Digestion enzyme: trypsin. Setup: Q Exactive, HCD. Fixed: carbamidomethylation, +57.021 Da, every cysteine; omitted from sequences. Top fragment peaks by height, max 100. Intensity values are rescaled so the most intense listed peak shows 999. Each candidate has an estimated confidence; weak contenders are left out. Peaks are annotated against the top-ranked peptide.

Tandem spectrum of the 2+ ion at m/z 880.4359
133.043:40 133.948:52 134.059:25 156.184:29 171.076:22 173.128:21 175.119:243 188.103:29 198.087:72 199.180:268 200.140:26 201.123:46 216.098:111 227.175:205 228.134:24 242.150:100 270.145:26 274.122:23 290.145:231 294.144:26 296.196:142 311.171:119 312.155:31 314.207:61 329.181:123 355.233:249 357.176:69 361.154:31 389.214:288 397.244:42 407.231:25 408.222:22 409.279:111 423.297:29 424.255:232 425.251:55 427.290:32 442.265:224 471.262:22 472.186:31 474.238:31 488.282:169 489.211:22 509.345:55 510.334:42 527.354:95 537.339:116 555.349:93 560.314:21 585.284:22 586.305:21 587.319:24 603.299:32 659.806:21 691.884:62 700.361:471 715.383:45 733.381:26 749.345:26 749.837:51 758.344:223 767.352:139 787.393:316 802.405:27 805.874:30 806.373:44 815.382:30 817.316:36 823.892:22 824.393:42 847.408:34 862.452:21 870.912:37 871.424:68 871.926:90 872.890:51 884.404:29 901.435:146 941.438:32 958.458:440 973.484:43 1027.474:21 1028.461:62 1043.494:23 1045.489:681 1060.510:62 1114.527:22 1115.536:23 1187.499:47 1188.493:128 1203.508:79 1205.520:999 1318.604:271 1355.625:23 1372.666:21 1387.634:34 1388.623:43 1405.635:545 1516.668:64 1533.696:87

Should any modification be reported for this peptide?
Modifications to report: none.

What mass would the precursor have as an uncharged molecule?
First m/z − 1.00728, then × 2: 1758.857 Da.

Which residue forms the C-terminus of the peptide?
R, that is, arginine.

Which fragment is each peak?
y1 +R 175.119; y2 +D 290.145; y3 +V 389.214; y4 +V 488.282; y6 +PD 700.361; y7 +S 787.393; y8 +N 901.435; y9 +G 958.458; y10 +S 1045.489; y11 +C 1205.520; y12 +L 1318.604; y12(2+) 659.806; y13 +S 1405.635; y14 +Q 1533.696; y14(2+) 767.352; y15(2+) +L 823.892; b2 +LL 227.175; b3 +Q 355.233; b4 +S 442.265; b5 +L 555.349; b6 +C 715.383; b7 +S 802.405; b9 +GN 973.484; b10 +S 1060.510; y8-NH3 884.404; y9-NH3 941.438; y10-H2O 1027.474; y10-NH3 1028.461; y11-H2O 1187.499; y11-NH3 1188.493; y13-H2O 1387.634; y14-NH3 1516.668; y14-H2O(2+) 758.344; y15-NH3(2+) 815.382; b4-H2O 424.255; b5-H2O 537.339; a2 199.180; a5 527.354; precursor-H2O(2+) 871.424; precursor-NH3(2+) 871.926; internal SL-CO 173.128; internal QS-CO 188.103; internal QS-H2O 198.087; internal SL 201.123; internal QS 216.098; internal LQ 242.150; internal LC 274.122; internal LQS-H2O 311.171; internal PDV 312.155; internal LQS 329.181; internal SLC 361.154; internal QSLC 489.211; immonium C(cam) 133.043; y15(2+) M+1 824.393

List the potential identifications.
LLQSLCSGNSPDVVDR (confidence 0.99)

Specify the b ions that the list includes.
b2, b3, b4, b5, b6, b7, b9 and b10.

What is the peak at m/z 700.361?
The peak at m/z 700.361 belongs to y6, i.e. the last 6 residues (PDVVDR), charge 1+.

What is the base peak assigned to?
The ion y11 gives the peak at m/z 1205.520; it corresponds to the last 11 residues (CSGNSPDVVDR), charge 1+.

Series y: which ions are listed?
y1, y2, y3, y4, y6, y7, y8, y9, y10, y11, y12, y13, y14 and y15.